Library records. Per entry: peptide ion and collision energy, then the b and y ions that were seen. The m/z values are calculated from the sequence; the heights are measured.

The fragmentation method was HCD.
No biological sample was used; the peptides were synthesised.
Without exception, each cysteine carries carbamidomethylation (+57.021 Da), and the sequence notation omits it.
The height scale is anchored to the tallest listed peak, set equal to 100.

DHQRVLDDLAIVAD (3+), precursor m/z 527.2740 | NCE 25
134.04 (I=11) y(1)
205.08 (I=22) y(2)
304.15 (I=3) y(3)
490.23 (I=5) b(8)++
546.78 (I=17) b(9)++
582.29 (I=100) b(10)++
638.84 (I=41) b(11)++
688.37 (I=10) b(12)++
1163.58 (I=8) b(10)
1276.66 (I=2) b(11)

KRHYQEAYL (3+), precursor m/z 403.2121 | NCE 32
132.10 (I=100) y(1)
285.20 (I=8) b(2)
293.17 (I=9) b(4)++
295.17 (I=8) y(2)
357.20 (I=17) b(5)++
421.72 (I=65) b(6)++
422.26 (I=4) b(3)
457.24 (I=89) b(7)++
538.77 (I=12) b(8)++
585.33 (I=18) b(4)
713.38 (I=17) b(5)
842.43 (I=25) b(6)
913.46 (I=27) b(7)

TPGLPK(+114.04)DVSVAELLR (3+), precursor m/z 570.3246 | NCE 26
175.12 (I=4) y(1)
199.11 (I=8) b(2)
256.13 (I=8) b(3)
288.20 (I=5) y(2)
301.19 (I=3) y(5)++
350.72 (I=6) y(6)++
354.71 (I=2) b(6)++
369.21 (I=30) b(4)
394.24 (I=3) y(7)++
401.29 (I=12) y(3)
412.22 (I=7) b(7)++
443.77 (I=3) y(8)++
461.75 (I=16) b(8)++
466.27 (I=1) b(5)
505.27 (I=11) b(9)++
530.33 (I=37) y(4)
554.80 (I=11) b(10)++
590.32 (I=5) b(11)++
601.37 (I=100) y(5)
622.35 (I=1) y(10)++
654.84 (I=3) b(12)++
670.88 (I=74) y(11)++
700.44 (I=39) y(6)
708.40 (I=6) b(6)
727.42 (I=3) y(12)++
755.93 (I=8) y(13)++
787.47 (I=62) y(7)
804.46 (I=6) y(14)++
823.43 (I=11) b(7)
886.54 (I=5) y(8)
922.50 (I=13) b(8)
1001.56 (I=4) y(9)
1009.53 (I=8) b(9)
1108.60 (I=2) b(10)

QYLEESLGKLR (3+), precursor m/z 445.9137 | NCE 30
175.12 (I=15) y(1)
237.16 (I=14) y(4)++
288.20 (I=16) y(2)
292.13 (I=3) b(2)
293.71 (I=14) y(5)++
337.22 (I=26) y(6)++
401.74 (I=24) y(7)++
416.30 (I=12) y(3)
466.26 (I=51) y(8)++
473.32 (I=100) y(4)
522.81 (I=41) y(9)++
586.40 (I=23) y(5)
604.34 (I=3) y(10)++
673.44 (I=32) y(6)
802.48 (I=21) y(7)
931.52 (I=10) y(8)

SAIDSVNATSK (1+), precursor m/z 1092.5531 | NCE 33
147.11 (I=5) y(1)
159.08 (I=5) b(2)
234.14 (I=19) y(2)
272.16 (I=13) b(3)
335.19 (I=31) y(3)
387.19 (I=26) b(4)
406.23 (I=42) y(4)
474.22 (I=33) b(5)
520.27 (I=100) y(5)
573.29 (I=13) b(6)
619.34 (I=20) y(6)
687.33 (I=11) b(7)
706.37 (I=43) y(7)
758.37 (I=34) b(8)
821.40 (I=25) y(8)
859.42 (I=7) b(9)
934.48 (I=11) y(9)
946.45 (I=2) b(10)
1005.52 (I=3) y(10)

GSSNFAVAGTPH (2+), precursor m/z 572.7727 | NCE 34
145.06 (I=6) b(2)
156.08 (I=16) y(1)
253.13 (I=100) y(2)
346.14 (I=4) b(4)
354.18 (I=4) y(3)
411.20 (I=13) y(4)
482.24 (I=39) y(5)
493.20 (I=8) b(5)
564.24 (I=3) b(6)
581.30 (I=30) y(6)
652.34 (I=34) y(7)
663.31 (I=2) b(7)
799.41 (I=10) y(8)
913.45 (I=2) y(9)
1000.48 (I=1) y(10)

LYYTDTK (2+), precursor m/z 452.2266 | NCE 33
147.11 (I=35) y(1)
248.16 (I=99) y(2)
277.15 (I=15) b(2)
363.19 (I=35) y(3)
464.24 (I=45) y(4)
627.30 (I=100) y(5)
790.36 (I=48) y(6)

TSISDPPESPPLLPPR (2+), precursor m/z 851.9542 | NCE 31
175.12 (I=3) y(1)
189.09 (I=5) b(2)
272.17 (I=2) y(2)
302.17 (I=2) b(3)
369.22 (I=30) y(3)
389.20 (I=2) b(4)
482.31 (I=3) y(4)
504.23 (I=3) b(5)
551.82 (I=7) y(10)++
600.34 (I=100) y(11)++
692.45 (I=2) y(6)
789.50 (I=23) y(7)
827.38 (I=2) b(8)
876.53 (I=12) y(8)
914.41 (I=6) b(9)
1005.57 (I=4) y(9)
1102.63 (I=21) y(10)
1199.68 (I=58) y(11)
1314.71 (I=4) y(12)
1334.68 (I=2) b(13)
1401.74 (I=4) y(13)

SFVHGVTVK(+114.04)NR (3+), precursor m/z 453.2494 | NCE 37
175.12 (I=43) y(1)
235.11 (I=27) b(2)
289.16 (I=55) y(2)
471.24 (I=15) b(4)
512.79 (I=19) y(8)++
528.26 (I=47) b(5)
531.30 (I=100) y(3)
627.32 (I=19) b(6)
630.37 (I=33) y(4)
728.37 (I=17) b(7)
731.42 (I=33) y(5)
830.48 (I=38) y(6)
887.51 (I=61) y(7)

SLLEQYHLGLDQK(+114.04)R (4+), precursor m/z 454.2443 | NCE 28
175.12 (I=10) y(1)
201.12 (I=58) b(2)
314.21 (I=6) b(3)
330.67 (I=5) y(4)++
387.22 (I=5) y(5)++
415.73 (I=3) y(6)++
417.26 (I=14) y(2)
472.27 (I=5) y(7)++
538.62 (I=23) y(12)+++
540.80 (I=26) y(8)++
545.32 (I=18) y(3)
622.33 (I=28) y(9)++
660.34 (I=24) y(4)
686.36 (I=60) y(10)++
699.36 (I=3) b(12)++
734.37 (I=3) b(6)
750.88 (I=100) y(11)++
773.43 (I=10) y(5)
807.42 (I=4) y(12)++
830.45 (I=34) y(6)
943.53 (I=17) y(7)
1080.59 (I=6) y(8)

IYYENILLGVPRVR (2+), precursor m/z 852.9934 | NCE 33
175.12 (I=80) y(1)
274.19 (I=14) y(2)
277.15 (I=89) b(2)
398.76 (I=4) y(7)++
440.22 (I=28) b(3)
455.30 (I=14) y(8)++
511.85 (I=17) y(9)++
527.34 (I=76) y(4)
568.87 (I=100) y(10)++
569.26 (I=19) b(4)
626.41 (I=11) y(5)
683.30 (I=45) b(5)
683.43 (I=96) y(6)
714.92 (I=88) y(12)++
796.39 (I=29) b(6)
796.52 (I=51) y(7)
909.60 (I=88) y(8)
1079.58 (I=6) b(9)
1136.73 (I=27) y(10)
1178.65 (I=4) b(10)
1265.77 (I=20) y(11)
1428.83 (I=18) y(12)
1431.80 (I=10) b(12)
1530.87 (I=16) b(13)
1591.90 (I=3) y(13)

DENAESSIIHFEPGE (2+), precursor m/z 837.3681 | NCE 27
148.06 (I=2) y(1)
205.08 (I=5) y(2)
245.08 (I=15) b(2)
302.13 (I=100) y(3)
359.12 (I=20) b(3)
430.16 (I=15) b(4)
431.18 (I=3) y(4)
559.20 (I=6) b(5)
646.23 (I=2) b(6)
715.30 (I=11) y(6)
828.39 (I=12) y(7)
846.35 (I=1) b(8)
941.47 (I=5) y(8)
959.43 (I=2) b(9)
1028.50 (I=8) y(9)
1096.49 (I=3) b(10)
1115.54 (I=17) y(10)
1243.56 (I=3) b(11)
1244.58 (I=11) y(11)
1315.62 (I=4) y(12)
1372.60 (I=26) b(12)

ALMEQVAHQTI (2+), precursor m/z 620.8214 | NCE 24
132.10 (I=15) y(1)
185.13 (I=88) b(2)
233.15 (I=23) y(2)
316.17 (I=30) b(3)
361.21 (I=11) y(3)
398.72 (I=3) y(7)++
445.21 (I=25) b(4)
498.27 (I=49) y(4)
504.75 (I=18) b(9)++
528.76 (I=87) y(9)++
555.27 (I=100) b(10)++
569.30 (I=63) y(5)
573.27 (I=22) b(5)
585.30 (I=14) y(10)++
668.37 (I=46) y(6)
672.34 (I=29) b(6)
743.38 (I=18) b(7)
796.43 (I=45) y(7)
880.43 (I=14) b(8)
925.47 (I=77) y(8)
1008.49 (I=22) b(9)
1056.51 (I=87) y(9)
1109.54 (I=21) b(10)
1169.60 (I=1) y(10)

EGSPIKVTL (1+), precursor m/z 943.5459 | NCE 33
233.15 (I=11) y(2)
274.10 (I=23) b(3)
371.16 (I=37) b(4)
460.31 (I=63) y(4)
484.24 (I=59) b(5)
612.34 (I=27) b(6)
670.45 (I=27) y(6)
711.40 (I=100) b(7)
812.45 (I=32) b(8)